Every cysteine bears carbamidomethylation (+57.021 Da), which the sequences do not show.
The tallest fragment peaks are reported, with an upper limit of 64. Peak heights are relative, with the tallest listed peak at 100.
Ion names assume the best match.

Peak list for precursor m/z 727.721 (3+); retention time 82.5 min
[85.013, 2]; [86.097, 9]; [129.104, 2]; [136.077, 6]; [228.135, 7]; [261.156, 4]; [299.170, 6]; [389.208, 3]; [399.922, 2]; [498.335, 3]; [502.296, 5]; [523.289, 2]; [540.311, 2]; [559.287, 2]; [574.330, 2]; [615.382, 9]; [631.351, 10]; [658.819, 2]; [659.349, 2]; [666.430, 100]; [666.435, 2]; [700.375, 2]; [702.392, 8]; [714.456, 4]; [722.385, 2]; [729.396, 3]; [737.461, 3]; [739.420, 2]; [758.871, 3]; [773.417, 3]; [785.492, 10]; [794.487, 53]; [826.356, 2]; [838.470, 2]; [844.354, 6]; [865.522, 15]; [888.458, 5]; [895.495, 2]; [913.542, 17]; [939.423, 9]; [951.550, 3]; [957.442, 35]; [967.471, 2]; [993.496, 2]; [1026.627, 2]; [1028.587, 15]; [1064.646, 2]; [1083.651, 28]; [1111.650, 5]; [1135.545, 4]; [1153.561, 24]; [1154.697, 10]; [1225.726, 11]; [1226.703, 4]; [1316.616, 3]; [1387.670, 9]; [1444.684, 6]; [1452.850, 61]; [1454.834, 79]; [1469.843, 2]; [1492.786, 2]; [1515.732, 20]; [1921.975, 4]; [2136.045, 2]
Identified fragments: 498.335: y4; 666.430: y6; 737.461: y7; 794.487: y8; 865.522: y9; 1028.587: y10; 844.354: b7; 957.442: b8; 1153.561: b10; 1316.616: b11; 658.819: b11(2+); 1387.670: b12; 1444.684: b13; 1515.732: b14; 826.356: b7-18; 939.423: b8-18; 1135.545: b10-18; 559.287: internal PVYAGA; 86.097: immonium L/I; 136.077: immonium Y
What it could be: {"EWAGREDIPVYAGAPAPLLR": 0.90}
Mods: none
Molecular formula: C100H153N27O28
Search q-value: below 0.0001
Residues whose order the peaks leave open: E1-D7, P9-V10, P15-A16, P17-R20

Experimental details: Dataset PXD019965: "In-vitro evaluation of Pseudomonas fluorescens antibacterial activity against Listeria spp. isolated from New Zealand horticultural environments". Origin (species): Pseudomonas fluorescens. Sample conditions: material: cells; medium: BHI broth; time: 24 h growth; extract: whole-cell lysate, tryptic digest. Protease for the digest: trypsin. Note that the instrument was TripleTOF 6600.